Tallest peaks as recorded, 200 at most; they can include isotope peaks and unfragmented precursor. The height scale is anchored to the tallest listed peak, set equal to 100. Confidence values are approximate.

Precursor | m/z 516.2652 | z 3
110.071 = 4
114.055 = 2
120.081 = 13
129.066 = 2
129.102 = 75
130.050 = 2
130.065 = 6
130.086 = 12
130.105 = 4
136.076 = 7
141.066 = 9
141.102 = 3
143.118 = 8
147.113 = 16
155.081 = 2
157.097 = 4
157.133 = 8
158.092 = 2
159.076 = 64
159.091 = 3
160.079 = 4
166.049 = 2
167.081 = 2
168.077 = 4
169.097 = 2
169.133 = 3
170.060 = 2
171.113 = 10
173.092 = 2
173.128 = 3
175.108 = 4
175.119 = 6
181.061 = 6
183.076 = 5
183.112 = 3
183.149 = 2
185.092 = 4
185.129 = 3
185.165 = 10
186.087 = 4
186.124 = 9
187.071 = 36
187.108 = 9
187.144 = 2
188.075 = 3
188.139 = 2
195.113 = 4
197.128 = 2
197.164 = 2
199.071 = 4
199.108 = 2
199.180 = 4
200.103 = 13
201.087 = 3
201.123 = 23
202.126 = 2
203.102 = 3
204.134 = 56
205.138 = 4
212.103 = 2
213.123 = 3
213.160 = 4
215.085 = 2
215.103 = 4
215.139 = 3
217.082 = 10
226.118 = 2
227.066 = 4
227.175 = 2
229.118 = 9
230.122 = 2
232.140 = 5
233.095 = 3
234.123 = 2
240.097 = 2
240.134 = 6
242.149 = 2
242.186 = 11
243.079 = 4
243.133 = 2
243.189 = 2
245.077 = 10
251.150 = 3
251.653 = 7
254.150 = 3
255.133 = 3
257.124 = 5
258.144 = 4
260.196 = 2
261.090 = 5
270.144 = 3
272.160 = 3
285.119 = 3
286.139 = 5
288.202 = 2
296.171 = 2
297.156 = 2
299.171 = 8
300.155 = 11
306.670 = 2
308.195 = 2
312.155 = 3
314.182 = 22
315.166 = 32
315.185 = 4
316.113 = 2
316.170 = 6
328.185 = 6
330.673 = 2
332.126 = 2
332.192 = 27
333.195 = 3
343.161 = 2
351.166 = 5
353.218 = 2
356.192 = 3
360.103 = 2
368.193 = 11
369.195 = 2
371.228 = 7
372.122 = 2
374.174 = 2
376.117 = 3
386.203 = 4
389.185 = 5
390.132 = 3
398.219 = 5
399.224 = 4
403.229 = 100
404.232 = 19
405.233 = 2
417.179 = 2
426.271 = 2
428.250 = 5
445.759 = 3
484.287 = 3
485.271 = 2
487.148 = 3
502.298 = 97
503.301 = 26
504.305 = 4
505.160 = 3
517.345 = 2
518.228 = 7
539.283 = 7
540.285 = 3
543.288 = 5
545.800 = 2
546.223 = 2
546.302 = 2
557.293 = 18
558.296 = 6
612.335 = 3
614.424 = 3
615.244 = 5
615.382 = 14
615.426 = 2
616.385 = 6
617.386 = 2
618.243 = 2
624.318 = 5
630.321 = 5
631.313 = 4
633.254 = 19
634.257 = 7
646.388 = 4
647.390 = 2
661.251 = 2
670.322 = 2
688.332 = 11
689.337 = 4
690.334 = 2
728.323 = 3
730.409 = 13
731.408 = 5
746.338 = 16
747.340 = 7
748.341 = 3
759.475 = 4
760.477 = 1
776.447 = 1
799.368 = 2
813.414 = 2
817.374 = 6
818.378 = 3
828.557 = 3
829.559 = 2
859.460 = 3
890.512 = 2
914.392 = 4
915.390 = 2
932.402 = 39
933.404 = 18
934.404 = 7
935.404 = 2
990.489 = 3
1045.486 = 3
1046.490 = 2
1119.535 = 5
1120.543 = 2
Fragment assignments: y4 (403.229), y5 (502.298), y1-H2O (129.102), a2 (159.076), y2 (204.134), b8 (932.402), b2 (187.071), y3-NH3 (315.166), y3 (332.192), y5+i (503.301), DI-CO internal (201.123), y3-H2O (314.182), y4+i (404.232), b5 (557.293), b8+i (933.404), y1 (147.113), y6 (615.382), AQ internal (200.103), y7 (730.409), y1-NH3 (130.086), LK internal (242.186), b3 (300.155), b6 (688.332), ED internal (245.077), ED-CO internal (217.082), VA internal (171.113), IV-CO internal (185.165), DI internal (229.118), y2-H2O (186.124), y2-NH3 (187.108), VA-CO internal (143.118), VAQ internal (299.171), AL-CO internal (157.133), b5-H2O (539.283), KEME internal (518.228), b8+2i (934.404), y5^2 (251.653), LKE internal (371.228), b7 (817.374), KE-H2O internal (240.134), y3-NH3+i (316.170), b5+i (558.296), y6+i (616.385), DIV internal (328.185), b4 (428.250), AQG internal (257.124), EM internal (261.090), y10 (1119.535), y7+i (731.408), KEM internal (389.185), y11^2 (624.318), a2+i (160.079), QG internal (186.087), y2+i (205.138), ED-H2O internal (227.066), b6+i (689.337), IV internal (213.160), y4-NH3 (386.203), DIVA internal (399.224), b8-H2O (914.392), KE internal (258.144), y3-H2O+i (315.185), y5+2i (504.305), EM-H2O internal (243.079), EMED internal (505.160), b9 (1045.486), AL internal (185.129), y3+i (333.195), VAQG internal (356.192), y9 (990.489), b2+i (188.075), b7+i (818.378), EM-CO internal (233.095), a3 (272.160), b5-H2O^2 (270.144), EME internal (390.132), MED internal (376.117), b5-H2O+i (540.285), b7-H2O (799.368), DI-CO internal+i (202.126), LKE-H2O internal (353.218), b9+i (1046.490), y10+i (1120.543), y5-NH3 (485.271), EME-H2O internal (372.122), LK internal+i (243.189), y6^2 (308.195), b6-H2O (670.322), b6+2i (690.334), y6+2i (617.386), y4+2i (405.233), b8+3i (935.404), QG-CO internal (158.092), DI internal+i (230.122), b8-H2O+i (915.390)
Proposed peptide: DALKEMEDIVAQGK
Confidence in the match: 99%
Modified residues: none; Mass error: +1.9 ppm; Intensity explained: 75%; Backbone bonds with an ion: 12 of 13; Neutral mass: 1545.774 Da; Order not shown by the fragments: D1-A2

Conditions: The sample was taken from Aliivibrio salmonicida LFI1238. The study tests whether the fish pathogen Aliivibrio salmonicida LFI1238 can degrade and use chitin despite gene decay in its chitinolytic pathway. Proteomics was done on cultures grown on beta-chitin as the sole carbon source, split into supernatant, cell pellet and substrate-bound fractions, to detect the chitinase and lytic polysaccharide monooxygenases. Recorded for this sample: strain: LFI1238; medium: minimal medium with 1% beta-chitin as sole carbon source; time: mid-exponential phase. The proteins were cleaved with trypsin. Which instrument and fragmentation? Q Exactive and HCD.